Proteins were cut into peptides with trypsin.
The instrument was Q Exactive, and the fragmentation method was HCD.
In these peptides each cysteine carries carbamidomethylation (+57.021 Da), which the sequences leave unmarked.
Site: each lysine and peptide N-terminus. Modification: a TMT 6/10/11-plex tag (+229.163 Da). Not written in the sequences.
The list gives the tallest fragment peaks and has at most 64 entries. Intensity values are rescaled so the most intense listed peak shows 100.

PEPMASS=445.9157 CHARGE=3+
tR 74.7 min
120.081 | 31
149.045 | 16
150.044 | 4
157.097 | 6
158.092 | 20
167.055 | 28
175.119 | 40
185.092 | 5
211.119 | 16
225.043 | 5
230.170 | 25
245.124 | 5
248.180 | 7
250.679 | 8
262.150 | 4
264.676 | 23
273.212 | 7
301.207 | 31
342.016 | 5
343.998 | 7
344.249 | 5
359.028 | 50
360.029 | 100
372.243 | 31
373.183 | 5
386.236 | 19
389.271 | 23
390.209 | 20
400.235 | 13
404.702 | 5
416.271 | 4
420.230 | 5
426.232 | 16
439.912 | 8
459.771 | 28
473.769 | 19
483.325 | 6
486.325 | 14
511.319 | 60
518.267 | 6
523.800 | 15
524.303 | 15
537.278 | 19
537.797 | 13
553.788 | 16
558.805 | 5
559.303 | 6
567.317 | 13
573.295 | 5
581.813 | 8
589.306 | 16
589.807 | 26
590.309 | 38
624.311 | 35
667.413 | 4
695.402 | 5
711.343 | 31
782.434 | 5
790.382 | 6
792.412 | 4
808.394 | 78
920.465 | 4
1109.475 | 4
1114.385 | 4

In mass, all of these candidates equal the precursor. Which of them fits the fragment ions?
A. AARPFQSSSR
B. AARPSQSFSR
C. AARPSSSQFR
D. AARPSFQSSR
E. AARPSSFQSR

(E)

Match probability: 99%
Ion assignments:
| m/z | ion |
|---|---|
| 808.394 | y7 |
| 511.319 | b3-NH3 |
| 175.119 | y1 |
| 624.311 | y5 |
| 372.243 | b2 |
| 711.343 | y6 |
| 120.081 | F immonium |
| 301.207 | b1 |
| 230.170 | cleaved tag |
| 264.676 | b3^2+ |
| 158.092 | y1-NH3 |
| 390.209 | y3 |
| 473.769 | b7^2+ |
| 537.278 | y4 |
| 400.235 | b6^2+ |
| 537.797 | b8^2+ |
| 439.912 | precursor-H2O^3+ |
| 273.212 | a1 |
| 790.382 | y7-H2O |
| 518.267 | y9^2+ |
| 157.097 | PS-CO internal |
| 373.183 | y3-NH3 |
| 404.702 | y7^2+ |
| 782.434 | b6-NH3 |
| 344.249 | a2 |
| 245.124 | y2-NH3 |
| 185.092 | PS internal |
| 695.402 | b5-NH3 |
| 262.150 | y2 |